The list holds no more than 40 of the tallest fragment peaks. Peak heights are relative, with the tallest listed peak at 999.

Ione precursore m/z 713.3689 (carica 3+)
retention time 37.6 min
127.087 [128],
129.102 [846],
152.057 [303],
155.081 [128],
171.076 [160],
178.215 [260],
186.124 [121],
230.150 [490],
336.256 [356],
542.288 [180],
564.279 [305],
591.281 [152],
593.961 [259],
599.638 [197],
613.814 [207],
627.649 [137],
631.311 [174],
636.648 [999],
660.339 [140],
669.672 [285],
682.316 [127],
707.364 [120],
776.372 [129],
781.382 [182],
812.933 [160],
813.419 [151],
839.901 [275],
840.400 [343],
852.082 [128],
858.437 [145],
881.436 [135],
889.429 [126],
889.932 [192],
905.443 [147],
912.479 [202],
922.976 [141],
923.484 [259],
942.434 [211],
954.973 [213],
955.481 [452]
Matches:
  TKVM[Oxidation]DVHDGKVVSTHEQVL | highly likely, 90%
Elemental formula: C91H152N26O31S
Precursor mass error: +0.5 ppm
Bond coverage: 6 of 18
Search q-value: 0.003
Taxon: Homo sapiens
Measured neutral mass: 2137.085 Da
Assigned peaks:
ion	m/z
b2	230.150
b10++	564.279
b5	591.281
b11++	613.814
prec-H2O+++	707.364
b16-H2O++	881.436
y16++	905.443
y8	912.479
y17-CH4SO++	922.976
y17-CH4SO++ iso1	923.484
b8	942.434
y17++	954.973
y17++ iso1	955.481

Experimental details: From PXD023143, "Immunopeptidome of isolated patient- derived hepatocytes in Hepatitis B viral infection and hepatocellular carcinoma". The sample is from Homo sapiens. Sample conditions: extract: HLA-I bound peptides (immunoprecipitation). The workflow contained no protease digestion step. Note that the data were acquired on Orbitrap Fusion Lumos with HCD fragmentation.